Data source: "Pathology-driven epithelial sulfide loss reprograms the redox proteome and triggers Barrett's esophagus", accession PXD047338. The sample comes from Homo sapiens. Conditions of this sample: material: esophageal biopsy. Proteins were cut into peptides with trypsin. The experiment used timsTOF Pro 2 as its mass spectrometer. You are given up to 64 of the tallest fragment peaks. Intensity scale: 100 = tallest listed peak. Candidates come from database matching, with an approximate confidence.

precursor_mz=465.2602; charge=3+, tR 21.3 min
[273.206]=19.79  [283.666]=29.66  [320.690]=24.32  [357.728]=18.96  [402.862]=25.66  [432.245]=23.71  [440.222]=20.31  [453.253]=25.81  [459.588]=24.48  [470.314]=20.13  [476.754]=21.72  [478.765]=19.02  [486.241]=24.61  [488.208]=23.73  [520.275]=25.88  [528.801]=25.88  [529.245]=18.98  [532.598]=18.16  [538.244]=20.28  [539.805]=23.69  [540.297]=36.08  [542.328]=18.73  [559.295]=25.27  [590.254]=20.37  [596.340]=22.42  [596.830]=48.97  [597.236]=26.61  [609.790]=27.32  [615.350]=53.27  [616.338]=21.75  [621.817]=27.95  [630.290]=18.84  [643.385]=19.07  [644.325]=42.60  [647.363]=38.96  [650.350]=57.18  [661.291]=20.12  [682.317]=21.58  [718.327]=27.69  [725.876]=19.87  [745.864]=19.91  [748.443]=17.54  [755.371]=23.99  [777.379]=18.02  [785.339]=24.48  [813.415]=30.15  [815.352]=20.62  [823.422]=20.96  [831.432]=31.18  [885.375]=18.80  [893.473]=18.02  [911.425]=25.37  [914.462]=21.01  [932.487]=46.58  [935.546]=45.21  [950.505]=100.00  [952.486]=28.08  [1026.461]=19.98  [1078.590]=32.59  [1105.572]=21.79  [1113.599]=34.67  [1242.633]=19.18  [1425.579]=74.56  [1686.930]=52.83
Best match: TTLKGDKSW[+15.9949]ITK 0.70; something else 0.30
Precursor neutral mass: 1392.759 Da
Peak labels: y5 650.350; y7 893.473; y8 950.505; y9 1078.590; y9++ 539.805; y10++ 596.340; b6 616.338; y8-H2O 932.487; precursor-NH3+++ 459.588